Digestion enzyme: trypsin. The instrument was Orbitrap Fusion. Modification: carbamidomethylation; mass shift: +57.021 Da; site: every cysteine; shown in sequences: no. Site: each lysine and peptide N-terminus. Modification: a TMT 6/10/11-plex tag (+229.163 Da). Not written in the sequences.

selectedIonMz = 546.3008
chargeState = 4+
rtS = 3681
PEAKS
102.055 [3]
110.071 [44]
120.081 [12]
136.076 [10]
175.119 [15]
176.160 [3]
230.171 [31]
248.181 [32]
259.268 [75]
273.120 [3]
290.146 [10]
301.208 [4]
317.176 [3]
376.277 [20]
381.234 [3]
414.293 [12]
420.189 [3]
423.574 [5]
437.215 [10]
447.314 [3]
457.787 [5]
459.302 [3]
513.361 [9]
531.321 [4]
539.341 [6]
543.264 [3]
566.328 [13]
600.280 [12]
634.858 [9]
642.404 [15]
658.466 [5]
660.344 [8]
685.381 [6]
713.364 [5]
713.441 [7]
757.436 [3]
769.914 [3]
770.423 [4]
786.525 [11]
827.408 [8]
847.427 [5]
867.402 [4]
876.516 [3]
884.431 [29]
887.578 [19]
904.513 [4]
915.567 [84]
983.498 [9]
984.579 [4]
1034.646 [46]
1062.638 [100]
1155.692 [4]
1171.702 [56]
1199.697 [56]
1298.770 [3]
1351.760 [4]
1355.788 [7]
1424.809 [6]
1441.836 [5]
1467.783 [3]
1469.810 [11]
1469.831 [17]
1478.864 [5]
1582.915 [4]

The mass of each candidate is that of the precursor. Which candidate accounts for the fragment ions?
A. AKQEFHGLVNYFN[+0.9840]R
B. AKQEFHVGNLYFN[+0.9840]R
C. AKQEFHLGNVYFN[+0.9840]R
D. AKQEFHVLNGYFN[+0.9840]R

B = AKQEFHVGNLYFN[+0.9840]R. Counting the matched b and y ions gives 12 for A, 18 for B, 12 for C and 14 for D.

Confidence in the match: firm, 99%
Fragment ions:
102.055,immonium E
110.071,immonium H
120.081,immonium F
136.076,immonium Y
175.119,y1
230.171,tag ion
273.120,y2-NH3
290.146,y2
301.208,b1
420.189,y3-NH3
437.215,y3
600.280,y4
658.466,b2
713.364,y5
786.525,b3
827.408,y6
867.402,y7-NH3
884.431,y7
887.578,a4
915.567,b4
983.498,y8
1034.646,a5
1062.638,b5
1171.702,a6
1199.697,b6
1298.770,b7
1355.788,b8
1441.836,a9
1469.831,b9
1582.915,b10